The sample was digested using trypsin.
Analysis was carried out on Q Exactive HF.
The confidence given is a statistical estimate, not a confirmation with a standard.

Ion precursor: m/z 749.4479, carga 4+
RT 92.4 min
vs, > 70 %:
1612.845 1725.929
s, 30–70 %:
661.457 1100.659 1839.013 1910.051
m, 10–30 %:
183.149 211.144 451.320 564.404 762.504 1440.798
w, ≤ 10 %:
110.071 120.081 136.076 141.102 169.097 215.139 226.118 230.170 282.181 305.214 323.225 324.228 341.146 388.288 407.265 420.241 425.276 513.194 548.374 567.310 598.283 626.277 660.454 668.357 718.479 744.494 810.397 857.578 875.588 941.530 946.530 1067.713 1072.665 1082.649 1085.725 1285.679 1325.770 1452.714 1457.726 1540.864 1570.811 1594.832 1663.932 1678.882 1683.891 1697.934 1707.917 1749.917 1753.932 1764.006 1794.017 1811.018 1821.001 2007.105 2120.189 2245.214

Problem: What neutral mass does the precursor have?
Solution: 2993.762 Da, calculated as (m/z − 1.00728) × 4.

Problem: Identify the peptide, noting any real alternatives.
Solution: [TMTpro]-DFTK[TMTpro]PQDGDIIAPLITPLK[TMTpro] 0.99

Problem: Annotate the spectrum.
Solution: y1+ at 451.32, y2+ at 564.40, y3+ at 661.46, y4+ at 762.50, y5+ at 875.59, y7+ at 1085.73, b1+ at 420.24, b2+ at 567.31, b3+ at 668.36, b4+ at 1100.66, b6+ at 1325.77, b7+ at 1440.80, b9+ at 1612.85, b10+ at 1725.93, b11+ at 1839.01, b12+ at 1910.05, b13+ at 2007.11, b14+ at 2120.19, y4-H2O+ at 744.49, y5-H2O+ at 857.58, y7-H2O+ at 1067.71, b4-H2O+ at 1082.65, b9-H2O+ at 1594.83, b10-H2O+ at 1707.92, b11-H2O+ at 1821.00, b12-H2O++ at 946.53, a4+ at 1072.67, a10+ at 1697.93, a11+ at 1811.02, int(AP-CO) at 141.10, int(AP) at 169.10, int(PL-CO) at 183.15, int(PL) at 211.14, int(IT) at 215.14, int(PQ) at 226.12, int(IAP) at 282.18, int(PLI) at 324.23, int(PQD) at 341.15, int(PLIT) at 425.28, int(PQDGD) at 513.19, int(PQDGDI) at 626.28, imm F at 120.08, intact tag at 305.21